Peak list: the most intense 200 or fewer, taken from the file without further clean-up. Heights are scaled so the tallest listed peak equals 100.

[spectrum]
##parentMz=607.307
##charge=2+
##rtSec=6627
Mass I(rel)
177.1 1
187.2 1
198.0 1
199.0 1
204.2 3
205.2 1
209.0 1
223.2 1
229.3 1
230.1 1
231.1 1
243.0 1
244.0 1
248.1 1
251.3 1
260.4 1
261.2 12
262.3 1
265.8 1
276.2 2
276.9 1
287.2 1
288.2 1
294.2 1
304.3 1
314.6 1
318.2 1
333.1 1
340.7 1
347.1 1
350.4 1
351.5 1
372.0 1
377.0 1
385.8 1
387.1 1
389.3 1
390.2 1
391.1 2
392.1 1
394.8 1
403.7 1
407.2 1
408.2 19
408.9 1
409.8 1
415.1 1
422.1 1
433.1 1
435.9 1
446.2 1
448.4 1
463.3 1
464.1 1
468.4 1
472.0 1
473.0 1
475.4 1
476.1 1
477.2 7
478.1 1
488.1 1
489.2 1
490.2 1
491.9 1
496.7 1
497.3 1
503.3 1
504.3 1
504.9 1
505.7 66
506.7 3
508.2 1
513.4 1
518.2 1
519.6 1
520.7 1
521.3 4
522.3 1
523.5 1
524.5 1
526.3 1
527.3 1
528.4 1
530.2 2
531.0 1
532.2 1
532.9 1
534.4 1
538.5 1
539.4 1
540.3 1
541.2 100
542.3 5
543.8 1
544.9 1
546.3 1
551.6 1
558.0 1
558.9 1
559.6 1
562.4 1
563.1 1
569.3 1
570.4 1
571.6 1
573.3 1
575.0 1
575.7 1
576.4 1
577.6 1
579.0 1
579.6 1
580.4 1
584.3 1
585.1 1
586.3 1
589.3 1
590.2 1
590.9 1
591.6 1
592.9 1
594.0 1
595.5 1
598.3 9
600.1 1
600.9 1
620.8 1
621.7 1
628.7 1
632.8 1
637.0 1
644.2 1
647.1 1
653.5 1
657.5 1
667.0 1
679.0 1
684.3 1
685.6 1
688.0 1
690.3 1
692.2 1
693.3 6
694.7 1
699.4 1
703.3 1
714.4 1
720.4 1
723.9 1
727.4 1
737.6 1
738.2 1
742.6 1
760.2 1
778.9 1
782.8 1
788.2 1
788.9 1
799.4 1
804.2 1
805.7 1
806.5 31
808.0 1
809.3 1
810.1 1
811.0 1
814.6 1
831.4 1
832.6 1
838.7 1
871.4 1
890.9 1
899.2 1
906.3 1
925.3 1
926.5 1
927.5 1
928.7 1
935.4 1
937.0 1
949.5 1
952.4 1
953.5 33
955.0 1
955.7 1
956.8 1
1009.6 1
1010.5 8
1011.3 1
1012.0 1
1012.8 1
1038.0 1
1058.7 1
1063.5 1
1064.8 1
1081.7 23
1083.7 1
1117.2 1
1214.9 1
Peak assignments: 204.2 y2 +AN | 261.2 y3 +G | 408.2 y4 +F | 521.3 y5 +L | 693.3 b4 | 806.5 b5 +L | 953.5 b6 +F | 1010.5 b7 +G | 1081.7 b8 +A | 391.1 y4-17 | 598.3 precursor-18(2+) | 392.1 y4-17 M+1 | 522.3 y5 M+1 | 1011.3 b7 M+1
Call: (+229.16)-GQDYLFGAN 99%
Modifications: a TMT 6/10/11-plex tag on the N-terminus | Chemical formula: C52[13C]4H81N12[15N]O17 | Monoisotopic mass: 1212.5978 Da | Explained intensity: 40% | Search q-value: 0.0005 | Specificity: one end was not made by the enzyme

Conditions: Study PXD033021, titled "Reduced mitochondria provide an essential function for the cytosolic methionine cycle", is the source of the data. Species of origin: Paratrimastix pyriformis. Sample details: material: cells; tmt channels: differential centrifugation subcellular fractions (LOPIT). The proteins underwent trypsin digestion. Spectra were acquired by CID fragmentation; the instrument was Orbitrap Fusion. The fragment scans are low resolution (about ±0.5 m/z).